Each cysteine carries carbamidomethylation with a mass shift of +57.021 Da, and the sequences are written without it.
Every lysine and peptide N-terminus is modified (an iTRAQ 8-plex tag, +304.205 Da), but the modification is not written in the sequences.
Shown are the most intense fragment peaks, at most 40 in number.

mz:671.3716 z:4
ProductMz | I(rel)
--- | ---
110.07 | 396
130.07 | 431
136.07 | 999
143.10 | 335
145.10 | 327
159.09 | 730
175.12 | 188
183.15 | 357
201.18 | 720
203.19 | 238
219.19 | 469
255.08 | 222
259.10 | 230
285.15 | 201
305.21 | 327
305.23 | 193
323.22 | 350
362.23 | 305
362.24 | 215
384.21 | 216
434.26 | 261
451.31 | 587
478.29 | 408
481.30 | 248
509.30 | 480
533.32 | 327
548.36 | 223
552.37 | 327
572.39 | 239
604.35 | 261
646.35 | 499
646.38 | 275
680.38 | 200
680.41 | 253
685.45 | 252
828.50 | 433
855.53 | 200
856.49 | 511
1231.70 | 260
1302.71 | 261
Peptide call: GFHPIVFEATNTIGGVWTK - confident
Bonds covered: 9 of 18
Fragment annotation:
y1	451.31
y2	552.37
b1	362.24
b2	509.30
b3	646.35
b5	856.49
b6²⁺	478.29
b8	1231.70
b9	1302.71
a2	481.30
a5	828.50
Imm-H	110.07
Imm-W	159.09
intact tag	305.21

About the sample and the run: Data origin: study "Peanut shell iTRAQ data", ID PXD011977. The sample was obtained from Arachis hypogaea. Sample details: run type: fraction series; material: shell; extract: high-pH reversed-phase peptide fraction; itraq channels: mixed treatment conditions. Protease used: trypsin. MS instrument: TripleTOF 5600.